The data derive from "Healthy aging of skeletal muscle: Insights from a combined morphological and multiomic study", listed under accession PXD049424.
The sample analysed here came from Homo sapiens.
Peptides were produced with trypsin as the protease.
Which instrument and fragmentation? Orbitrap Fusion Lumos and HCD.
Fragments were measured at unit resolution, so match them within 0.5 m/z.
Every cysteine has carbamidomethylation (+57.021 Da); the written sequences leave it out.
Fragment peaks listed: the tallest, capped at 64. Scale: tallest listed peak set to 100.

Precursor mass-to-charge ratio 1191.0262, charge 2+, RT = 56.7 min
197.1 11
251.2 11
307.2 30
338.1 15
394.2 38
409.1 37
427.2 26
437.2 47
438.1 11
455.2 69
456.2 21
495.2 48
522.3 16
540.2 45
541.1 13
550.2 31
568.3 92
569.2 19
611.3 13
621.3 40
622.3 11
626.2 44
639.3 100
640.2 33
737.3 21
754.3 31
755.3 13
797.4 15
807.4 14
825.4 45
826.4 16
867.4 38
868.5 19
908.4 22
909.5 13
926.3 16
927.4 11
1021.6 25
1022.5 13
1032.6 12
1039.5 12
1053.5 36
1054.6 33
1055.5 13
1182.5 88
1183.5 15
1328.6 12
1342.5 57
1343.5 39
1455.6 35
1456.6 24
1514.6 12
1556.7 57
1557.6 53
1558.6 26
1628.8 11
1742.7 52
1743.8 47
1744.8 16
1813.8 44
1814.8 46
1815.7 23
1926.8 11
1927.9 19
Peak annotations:
307.2  y2 +CK
394.2  y3 +S
495.2  y4 +T
626.2  y5 +M
754.3  y6 +Q
867.4  y7 +L
1053.5  y9 +GE
1182.5  y10 +E
1342.5  y11 +C
1455.6  y12 +I
1556.7  y13 +T
1742.7  y14 +W
1813.8  y15 +A
1926.8  y16 +L
1032.6  y17(2+) +H
455.2  b4
568.3  b5 +L
639.3  b6 +A
825.4  b7 +W
926.3  b8 +T
1039.5  b9 +I
1328.6  b11 +CE
1514.6  b13 +GE
737.3  y6-NH3
437.2  b4-H2O
550.2  b5-H2O
621.3  b6-H2O
807.4  b7-H2O
908.4  b8-H2O
1021.6  b9-H2O
427.2  a4
540.2  a5
611.3  a6
797.4  a7
438.1  b4-H2O+i
456.2  b4+i
569.2  b5+i
622.3  b6-H2O+i
640.2  b6+i
755.3  y6+i
826.4  b7+i
868.5  y7+i
909.5  b8-H2O+i
927.4  b8+i
1022.5  b9-H2O+i
1183.5  y10+i
1343.5  y11+i
1456.6  y12+i
1557.6  y13+i
1743.8  y14+i
1814.8  y15+i
Top candidate: ETSHLAWTICEGELQMTSCK
P(correct): 0.90
Alternatives: none
Error: -5.0 ppm; Explained intensity: 87%; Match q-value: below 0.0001; Protein: Titin (TTN, Q8WZ42); Protein positions: 26851-26870; Taxon: Homo sapiens; Measured neutral mass: 2380.038 Da; Residues the ladder does not order: E1-S3, G12-E13, C19-K20